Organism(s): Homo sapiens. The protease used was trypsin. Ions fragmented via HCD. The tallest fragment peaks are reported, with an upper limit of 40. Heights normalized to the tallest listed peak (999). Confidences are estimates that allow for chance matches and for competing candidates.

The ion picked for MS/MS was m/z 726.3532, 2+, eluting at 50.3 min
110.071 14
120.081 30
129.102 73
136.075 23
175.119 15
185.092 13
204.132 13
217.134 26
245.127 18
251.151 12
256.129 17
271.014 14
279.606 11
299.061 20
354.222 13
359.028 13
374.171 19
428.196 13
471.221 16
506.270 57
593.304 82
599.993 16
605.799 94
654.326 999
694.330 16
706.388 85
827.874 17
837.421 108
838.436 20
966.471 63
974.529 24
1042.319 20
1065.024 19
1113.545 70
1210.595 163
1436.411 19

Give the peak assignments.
{"y1": 175.119, "y4": 506.270, "y5": 593.304, "y6": 706.388, "y7": 837.421, "y8": 966.471, "y9": 1113.545, "y10": 1210.595, "y10++": 605.799, "y11++": 654.326, "SP internal": 185.092, "PF-CO internal": 217.134, "PF internal": 245.127, "PFE internal": 374.171, "PPFE internal": 471.221, "imm. F": 120.081}

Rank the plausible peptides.
GSPPFEMLSPSFR
Estimated probability: 99%
Also possible: none found

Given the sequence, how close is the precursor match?
That is an error of +0.2 ppm, since the calculated m/z is 726.3530.

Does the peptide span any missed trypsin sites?
None were missed.

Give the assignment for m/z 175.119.
Ion: y1. m/z: 175.119. Corresponds to the last residue (R), charge 1+.

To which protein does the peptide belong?
Retinoic acid receptor gamma (RARG, P13631), residues 35 to 47.